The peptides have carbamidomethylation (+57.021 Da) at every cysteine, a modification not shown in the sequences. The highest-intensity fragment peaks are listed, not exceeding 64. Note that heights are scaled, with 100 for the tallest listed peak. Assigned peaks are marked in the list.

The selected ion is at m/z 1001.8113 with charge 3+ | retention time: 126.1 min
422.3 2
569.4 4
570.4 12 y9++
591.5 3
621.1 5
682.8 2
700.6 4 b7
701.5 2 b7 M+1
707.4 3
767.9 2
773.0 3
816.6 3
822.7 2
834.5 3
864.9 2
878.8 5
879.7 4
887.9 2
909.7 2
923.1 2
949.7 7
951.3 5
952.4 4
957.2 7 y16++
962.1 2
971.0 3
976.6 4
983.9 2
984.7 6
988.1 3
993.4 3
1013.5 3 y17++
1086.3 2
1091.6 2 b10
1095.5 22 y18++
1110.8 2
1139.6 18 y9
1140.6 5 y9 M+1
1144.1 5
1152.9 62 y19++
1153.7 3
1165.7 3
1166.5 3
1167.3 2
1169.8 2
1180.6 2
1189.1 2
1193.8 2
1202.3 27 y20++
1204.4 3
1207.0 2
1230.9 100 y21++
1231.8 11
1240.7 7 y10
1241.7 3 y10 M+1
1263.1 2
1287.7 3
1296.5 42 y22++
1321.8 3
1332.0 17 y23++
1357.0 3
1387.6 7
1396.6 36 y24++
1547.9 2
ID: VLEAMGVDYIDESEVLTPADEEYHLR[Label:13C(6)15N(4)], 99%
Mods: a heavy SILAC label on R26 | Calculated monoisotopic mass: 3002.4095 Da | Explained intensity: 71% | Bonds covered: 11 of 25 | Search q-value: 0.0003 | Neutral mass: 3002.412 Da

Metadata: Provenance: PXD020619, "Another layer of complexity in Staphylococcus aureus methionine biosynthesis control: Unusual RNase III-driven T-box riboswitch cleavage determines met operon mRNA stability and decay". The analysed material came from Staphylococcus aureus subsp. aureus str. Newman. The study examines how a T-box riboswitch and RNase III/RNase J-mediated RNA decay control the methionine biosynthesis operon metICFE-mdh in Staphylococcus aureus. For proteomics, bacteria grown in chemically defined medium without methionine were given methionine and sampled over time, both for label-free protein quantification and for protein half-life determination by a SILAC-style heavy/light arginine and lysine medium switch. Digestion enzyme: trypsin. Ion dissociation was performed by CID. MS2 resolution: low (0.5 m/z tolerance).